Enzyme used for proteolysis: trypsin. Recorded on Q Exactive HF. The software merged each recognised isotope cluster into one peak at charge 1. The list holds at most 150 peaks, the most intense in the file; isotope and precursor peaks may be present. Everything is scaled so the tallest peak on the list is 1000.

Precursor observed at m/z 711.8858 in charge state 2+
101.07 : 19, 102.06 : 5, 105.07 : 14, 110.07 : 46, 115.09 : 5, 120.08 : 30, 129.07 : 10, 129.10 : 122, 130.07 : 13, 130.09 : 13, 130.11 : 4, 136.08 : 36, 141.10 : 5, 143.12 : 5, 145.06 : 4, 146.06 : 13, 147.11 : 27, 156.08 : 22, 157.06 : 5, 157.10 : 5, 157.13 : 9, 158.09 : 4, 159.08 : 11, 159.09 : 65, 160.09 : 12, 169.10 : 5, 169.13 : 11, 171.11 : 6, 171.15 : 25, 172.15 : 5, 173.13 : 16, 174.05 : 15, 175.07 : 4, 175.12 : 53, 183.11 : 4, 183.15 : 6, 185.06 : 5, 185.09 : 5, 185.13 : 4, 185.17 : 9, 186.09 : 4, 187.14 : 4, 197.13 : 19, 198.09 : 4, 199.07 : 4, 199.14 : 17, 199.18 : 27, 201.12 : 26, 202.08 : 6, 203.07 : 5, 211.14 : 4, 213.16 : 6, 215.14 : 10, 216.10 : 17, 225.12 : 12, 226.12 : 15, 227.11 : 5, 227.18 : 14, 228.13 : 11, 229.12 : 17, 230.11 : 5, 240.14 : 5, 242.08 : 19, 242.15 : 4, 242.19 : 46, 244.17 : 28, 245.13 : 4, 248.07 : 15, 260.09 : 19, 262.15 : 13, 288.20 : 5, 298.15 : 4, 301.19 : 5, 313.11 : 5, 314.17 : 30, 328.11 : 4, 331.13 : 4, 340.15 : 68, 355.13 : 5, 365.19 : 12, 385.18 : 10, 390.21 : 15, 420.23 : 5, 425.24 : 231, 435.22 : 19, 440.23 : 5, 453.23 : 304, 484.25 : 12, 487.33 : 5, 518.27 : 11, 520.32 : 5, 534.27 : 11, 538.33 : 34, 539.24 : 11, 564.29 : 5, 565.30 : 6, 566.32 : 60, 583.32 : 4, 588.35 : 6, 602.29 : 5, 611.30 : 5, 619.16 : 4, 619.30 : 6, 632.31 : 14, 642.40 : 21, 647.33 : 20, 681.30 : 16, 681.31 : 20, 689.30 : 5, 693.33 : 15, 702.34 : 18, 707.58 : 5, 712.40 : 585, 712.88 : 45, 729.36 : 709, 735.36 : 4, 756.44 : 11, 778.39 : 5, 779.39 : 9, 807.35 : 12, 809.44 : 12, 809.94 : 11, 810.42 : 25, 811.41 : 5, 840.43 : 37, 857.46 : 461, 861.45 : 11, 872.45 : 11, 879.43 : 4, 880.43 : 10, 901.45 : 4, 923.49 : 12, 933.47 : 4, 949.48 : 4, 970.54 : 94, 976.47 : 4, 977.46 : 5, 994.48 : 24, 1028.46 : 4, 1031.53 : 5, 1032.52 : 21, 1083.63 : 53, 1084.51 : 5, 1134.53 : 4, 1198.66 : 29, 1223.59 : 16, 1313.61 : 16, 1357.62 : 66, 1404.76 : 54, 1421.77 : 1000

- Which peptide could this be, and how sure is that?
  * (pyro)-QLDLIKPNQQSR (confidence 99%)

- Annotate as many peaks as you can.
  m/z 101.07: imm(Q)
m/z 158.09: y_1-NH3
m/z 175.12: y_1
m/z 197.13: a_2
m/z 198.09: int. QS-H2O
m/z 199.18: int. LI-CO
m/z 201.12: int. LD-CO
m/z 216.10: int. QS
m/z 225.12: b_2
m/z 227.18: int. LI
m/z 229.12: int. LD
m/z 242.19: int. IK
m/z 245.13: y_2-NH3
m/z 262.15: y_2
m/z 340.15: b_3
m/z 365.19: y_6(2+)
m/z 390.21: y_3
m/z 420.23: y_7-H2O(2+)
m/z 425.24: a_4
m/z 435.22: b_4-H2O
m/z 453.23: b_4
m/z 518.27: y_4
m/z 538.33: a_5
m/z 566.32: b_5
m/z 632.31: y_5
m/z 729.36: y_6
m/z 840.43: y_7-NH3
m/z 857.46: y_7
m/z 970.54: y_8
m/z 1083.63: y_9
m/z 1198.66: y_10

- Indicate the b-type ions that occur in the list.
  b2, b3, b4 and b5.

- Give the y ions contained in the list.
  y1, y2, y3, y4, y5, y6, y7, y8, y9 and y10.

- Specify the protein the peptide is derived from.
  Villin-4 (VLN4, O65570), residues 577 to 588 (not unique: other genes encoding it, 1).

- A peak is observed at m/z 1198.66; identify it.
  The ion at m/z 1198.66 is y_10, corresponding to the last 10 residues (DLIKPNQQSR), charge 1+.